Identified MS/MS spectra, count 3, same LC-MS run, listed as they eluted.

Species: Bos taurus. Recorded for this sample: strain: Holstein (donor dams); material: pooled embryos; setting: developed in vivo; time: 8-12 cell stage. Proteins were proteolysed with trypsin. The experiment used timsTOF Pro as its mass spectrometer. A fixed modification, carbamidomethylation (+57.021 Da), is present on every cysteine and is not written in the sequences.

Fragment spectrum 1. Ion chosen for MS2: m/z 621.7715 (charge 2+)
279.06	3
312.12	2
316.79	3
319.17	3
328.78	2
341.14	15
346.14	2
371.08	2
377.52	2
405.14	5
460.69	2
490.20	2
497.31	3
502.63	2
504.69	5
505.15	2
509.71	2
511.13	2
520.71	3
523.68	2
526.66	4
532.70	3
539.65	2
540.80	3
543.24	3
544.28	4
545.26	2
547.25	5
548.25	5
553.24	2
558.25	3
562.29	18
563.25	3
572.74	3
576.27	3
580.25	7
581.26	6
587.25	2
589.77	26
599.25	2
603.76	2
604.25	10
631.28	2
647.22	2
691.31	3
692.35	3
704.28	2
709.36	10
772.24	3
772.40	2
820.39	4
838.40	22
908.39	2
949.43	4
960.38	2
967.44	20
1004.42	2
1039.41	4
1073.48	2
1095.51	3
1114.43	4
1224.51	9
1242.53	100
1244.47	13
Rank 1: M(+15.99)QEEFSRDGK (prob. 0.99)
Cleavages seen: 7 of 9
Observed mass: 1241.528 Da
Fragment assignments: 319.17 -> y_3, 341.14 -> b_3-CH4SO, 405.14 -> b_3, 544.28 -> y_5-H2O, 545.26 -> y_5-NH3, 548.25 -> y_9²⁺, 562.29 -> y_5, 589.77 -> precursor-CH4SO²⁺, 692.35 -> y_6-NH3, 704.28 -> b_6-CH4SO, 709.36 -> y_6, 820.39 -> y_7-H2O, 838.40 -> y_7, 949.43 -> y_8-H2O, 967.44 -> y_8, 1039.41 -> b_8, 1095.51 -> y_9, 1242.53 -> precursor

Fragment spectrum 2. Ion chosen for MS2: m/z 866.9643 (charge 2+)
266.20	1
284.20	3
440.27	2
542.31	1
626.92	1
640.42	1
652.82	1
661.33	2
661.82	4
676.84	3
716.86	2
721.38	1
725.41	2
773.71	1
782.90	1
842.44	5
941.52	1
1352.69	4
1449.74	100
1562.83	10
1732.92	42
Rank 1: GILPPGGEAVATETHRK (prob. 0.90)
Cleavages seen: 7 of 16
Observed mass: 1731.914 Da
Fragment assignments: 284.20 -> b_3, 440.27 -> y_3, 676.84 -> y_13²⁺, 716.86 -> y_14-NH3²⁺, 721.38 -> b_8, 842.44 -> y_7, 941.52 -> y_8, 1352.69 -> y_13, 1449.74 -> y_14, 1562.83 -> y_15, 1732.92 -> precursor

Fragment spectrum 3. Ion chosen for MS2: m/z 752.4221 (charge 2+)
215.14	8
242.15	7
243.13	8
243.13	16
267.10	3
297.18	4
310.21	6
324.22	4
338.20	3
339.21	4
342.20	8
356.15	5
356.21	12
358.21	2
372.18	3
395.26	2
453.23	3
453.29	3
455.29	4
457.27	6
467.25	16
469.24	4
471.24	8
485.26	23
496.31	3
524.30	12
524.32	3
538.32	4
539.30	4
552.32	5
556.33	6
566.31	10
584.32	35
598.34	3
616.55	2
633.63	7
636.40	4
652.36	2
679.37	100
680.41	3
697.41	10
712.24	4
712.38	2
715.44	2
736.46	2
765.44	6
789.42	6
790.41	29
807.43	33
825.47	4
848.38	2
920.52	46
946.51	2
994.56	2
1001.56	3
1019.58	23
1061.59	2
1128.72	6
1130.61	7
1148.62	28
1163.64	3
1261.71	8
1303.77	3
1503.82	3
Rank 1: ELIEVLQPLIAEH (prob. 0.99)
Cleavages seen: 8 of 12
Observed mass: 1502.830 Da
Fragment assignments: 215.14 -> a_2, 243.13 -> b_2, 267.10 -> y_2-H2O, 324.22 -> PLI internal, 338.20 -> b_3-H2O, 342.20 -> IEV internal, 356.15 -> y_3, 356.21 -> b_3, 395.26 -> PLIA internal, 455.29 -> LIEV internal, 467.25 -> b_4-H2O, 469.24 -> y_4, 485.26 -> b_4, 524.30 -> PLIAE internal, 556.33 -> a_5, 566.31 -> b_5-H2O, 584.32 -> b_5, 679.37 -> y_6, 697.41 -> b_6, 789.42 -> y_7-H2O, 790.41 -> y_7-NH3, 807.43 -> y_7, 825.47 -> b_7, 920.52 -> y_8, 1001.56 -> y_9-H2O, 1019.58 -> y_9, 1130.61 -> y_10-H2O, 1148.62 -> y_10, 1261.71 -> y_11